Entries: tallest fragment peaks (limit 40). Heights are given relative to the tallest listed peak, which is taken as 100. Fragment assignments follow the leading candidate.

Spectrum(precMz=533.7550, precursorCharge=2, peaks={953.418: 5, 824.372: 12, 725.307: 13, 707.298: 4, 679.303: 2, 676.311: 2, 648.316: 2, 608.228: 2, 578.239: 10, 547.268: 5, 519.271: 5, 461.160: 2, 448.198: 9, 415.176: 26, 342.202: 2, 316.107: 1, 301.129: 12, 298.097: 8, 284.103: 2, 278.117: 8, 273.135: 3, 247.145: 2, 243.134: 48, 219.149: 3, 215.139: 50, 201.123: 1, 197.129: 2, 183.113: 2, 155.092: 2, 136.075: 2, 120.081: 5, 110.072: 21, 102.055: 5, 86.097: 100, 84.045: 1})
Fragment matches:
278.12	y2
415.18	y3
578.24	y4
725.31	y5
824.37	y6
953.42	y7
243.13	b2
342.20	b3
215.14	a2
219.15	int(VF-CO)
247.15	int(VF)
273.14	int(YH-CO)
298.10	int(HC(cam))
301.13	int(YH)
448.20	int(FYH)
461.16	int(YHC(cam))
547.27	int(VFYH)
608.23	int(FYHC(cam))
84.05	imm(E-H2O)
86.10	imm(L/I)
102.06	imm(E)
110.07	imm(H)
120.08	imm(F)
136.08	imm(Y)
Putative IDs:
  IEVFYHC(cam)V - secure, 99%
Mods: carbamidomethylation on C7; Molecular formula: C50H71N11O13S; Error: +0.1 ppm; Explained intensity: 94%; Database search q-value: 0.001; From protein: SUEL-type lectin domain-containing protein (NEMVEDRAFT_v1g111951, A7SB49); Position in protein: 293-300; Observed mass: 1065.495 Da; Residues whose order the peaks leave open: C7-V8

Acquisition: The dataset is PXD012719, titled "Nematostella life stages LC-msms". Sample origin: Nematostella vectensis. The enzyme used for digestion was trypsin. Instrument = Q Exactive. These are deconvoluted peaks, so an ion of higher charge, the precursor included, can appear at its 1+ m/z.